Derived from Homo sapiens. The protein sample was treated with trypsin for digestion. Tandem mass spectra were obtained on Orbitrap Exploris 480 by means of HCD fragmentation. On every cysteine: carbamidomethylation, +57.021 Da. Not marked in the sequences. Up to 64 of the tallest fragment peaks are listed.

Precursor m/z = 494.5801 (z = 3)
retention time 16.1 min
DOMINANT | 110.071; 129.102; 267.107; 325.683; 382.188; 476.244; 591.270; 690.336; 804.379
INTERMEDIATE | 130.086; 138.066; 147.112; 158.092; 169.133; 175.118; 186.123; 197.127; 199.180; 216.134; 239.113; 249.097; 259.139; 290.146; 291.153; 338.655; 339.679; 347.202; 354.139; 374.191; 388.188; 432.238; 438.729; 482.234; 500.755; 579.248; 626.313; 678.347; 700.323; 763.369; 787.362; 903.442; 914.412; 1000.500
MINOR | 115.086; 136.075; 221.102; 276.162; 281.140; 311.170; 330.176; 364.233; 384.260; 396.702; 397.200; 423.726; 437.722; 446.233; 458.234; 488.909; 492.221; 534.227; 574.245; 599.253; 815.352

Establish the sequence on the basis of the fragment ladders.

The precursor has m/z 494.5801 and charge 3+, which gives a neutral mass of 1480.718 Da.

y series (read from the C-terminus; start 19.018, water plus a proton):
y1 175.118: +156.100 = R
y2 276.162: +101.044 = T
y3 347.202: +71.040 = A
y4 476.244: +129.042 = E
y5 591.270: +115.026 = D
y6 690.336: +99.066 = V
y7 804.379: +114.043 = N
y8 903.442: +99.063 = V
y9 1000.500: +97.058 = P
Delta (MH+ - last y): 481.23 = an unread stretch

b ladder (N-terminus first), start = proton (1.007):
b2 267.107: +266.100 = perhaps E + H (order unknown)
b3 354.139: +87.032 = S
b4 482.234: +128.095 = K
b6 678.347: +196.113 = perhaps P + V (order unknown)

From these steps alone: {266.100}SKPVNVDEATR.

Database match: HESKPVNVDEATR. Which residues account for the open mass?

HE accounts for the 266.100 gap (calc. 266.102).
Peptide mass: 1480.727 Da (calculated).

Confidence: confident
Interpreted peaks:
imm. H: 110.07
y(1)-NH3: 158.09
int PV-CO: 169.13
y(1): 175.12
int PV: 197.13
int SK: 216.13
a(2): 239.11
b(2)-H2O: 249.10
y(2)-NH3: 259.14
b(2): 267.11
y(2): 276.16
b(5)-H2O++: 281.14
b(5)++: 290.15
int PVN: 311.17
y(3)-NH3: 330.18
b(6)++: 339.68
y(3): 347.20
b(3): 354.14
b(7)-NH3++: 388.19
b(7)++: 396.70
b(8)-NH3++: 437.72
b(8)++: 446.23
y(4)-H2O: 458.23
y(4): 476.24
b(4): 482.23
precursor-NH3+++: 488.91
y(9)++: 500.76
y(5)-NH3: 574.25
y(5): 591.27
b(6): 678.35
y(6): 690.34
y(7): 804.38
y(8): 903.44
y(9): 1000.50